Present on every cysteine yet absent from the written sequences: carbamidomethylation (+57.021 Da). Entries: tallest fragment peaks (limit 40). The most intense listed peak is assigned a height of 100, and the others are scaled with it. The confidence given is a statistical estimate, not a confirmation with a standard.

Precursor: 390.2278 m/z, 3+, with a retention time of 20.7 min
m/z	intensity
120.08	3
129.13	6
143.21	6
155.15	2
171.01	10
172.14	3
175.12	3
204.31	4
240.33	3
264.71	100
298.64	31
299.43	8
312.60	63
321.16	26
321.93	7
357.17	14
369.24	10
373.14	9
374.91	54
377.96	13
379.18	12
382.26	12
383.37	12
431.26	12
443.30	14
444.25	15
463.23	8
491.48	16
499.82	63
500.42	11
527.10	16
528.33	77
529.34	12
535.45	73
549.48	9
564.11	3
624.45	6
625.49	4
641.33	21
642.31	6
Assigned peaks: 431.26 y4 | 528.33 y5 +P | 264.71 y5++ | 499.82 y9++ | 535.45 y10++ +A | 171.01 b2 +VA | 641.33 b6 | 321.16 b6++ | 129.13 y1-H2O | 143.21 a2 | 357.17 y3-NH3 or y10+++ | 529.34 y5 isotope
Match: VAKDLNPGVQK
P(correct): 99%
Chemical formula: C51H89N15O16 | Intensity explained: 54% | Bonds covered: 4 of 10 | Order not fixed by the main ion series: K3-N6, G8-K11

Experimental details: Proteins were digested with trypsin. The fragment scans are low resolution (about ±0.5 m/z).